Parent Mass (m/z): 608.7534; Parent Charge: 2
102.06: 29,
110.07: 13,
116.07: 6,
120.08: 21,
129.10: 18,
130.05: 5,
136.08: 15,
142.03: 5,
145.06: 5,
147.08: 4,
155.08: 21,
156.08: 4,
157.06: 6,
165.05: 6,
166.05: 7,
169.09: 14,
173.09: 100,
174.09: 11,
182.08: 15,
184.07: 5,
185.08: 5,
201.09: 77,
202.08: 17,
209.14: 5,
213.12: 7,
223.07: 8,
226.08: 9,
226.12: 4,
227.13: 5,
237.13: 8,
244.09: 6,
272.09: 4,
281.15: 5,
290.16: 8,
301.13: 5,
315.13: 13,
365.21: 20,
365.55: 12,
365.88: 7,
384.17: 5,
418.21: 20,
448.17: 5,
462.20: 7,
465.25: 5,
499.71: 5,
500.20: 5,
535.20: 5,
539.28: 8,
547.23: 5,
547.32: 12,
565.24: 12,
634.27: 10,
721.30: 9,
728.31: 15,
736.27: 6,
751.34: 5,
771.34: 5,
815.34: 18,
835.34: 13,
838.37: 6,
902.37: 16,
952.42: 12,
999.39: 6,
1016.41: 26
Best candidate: AENSSYM(+15.99)HVY
Estimated probability: 99%
Monoisotopic mass: 1215.4866 Da; Error: +4.6 ppm; Explained intensity: 64%; Bond coverage: 8 of 9; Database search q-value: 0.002; Source protein: Protein kinase C and casein kinase substrate in neurons protein 1 (Pacsin1, Q61644); Protein's organism: Mus musculus; Order not fixed by the main ion series: A1-E2
Peak identities:
102.06	imm. E
110.07	imm. H
136.08	imm. Y
173.09	a2
174.09	int. NS-CO
182.08	y1
184.07	int. NS-H2O
201.09	b2
202.08	int. NS
209.14	int. HV-CO
226.08	int. EN-H2O
237.13	int. HV
244.09	int. EN
281.15	y2
315.13	b3
384.17	int. M(+15.99)HV
418.21	y3
448.17	int. YM(+15.99)H
499.71	y8-H2O++
500.20	y8-NH3++
535.20	int. SYM(+15.99)H
547.23	y4-H2O
565.24	y4
728.31	y5
751.34	y6-CH4SO
815.34	y6
838.37	y7-CH4SO
902.37	y7
952.42	y8-CH4SO
999.39	y8-NH3
1016.41	y8

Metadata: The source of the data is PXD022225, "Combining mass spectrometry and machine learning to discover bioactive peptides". The origin of the sample is Mus musculus. Heat-stabilized tissue extracted with 0.5% acetic acid or 6 M urea, 10 kDa MWCO filtration, C8 StageTips, no reduction/alkylation; nano-LC C18 160 min gradient on Q Exactive/QE HF, top6 HCD DDA. Recorded for this sample: material: brain; strain: C57BL/KS; genotype: Lepr db/+; health: lean control; time: age 15 weeks. Was there a digestion step? No, the peptides were measured without protease treatment. Method used for fragmentation: HCD.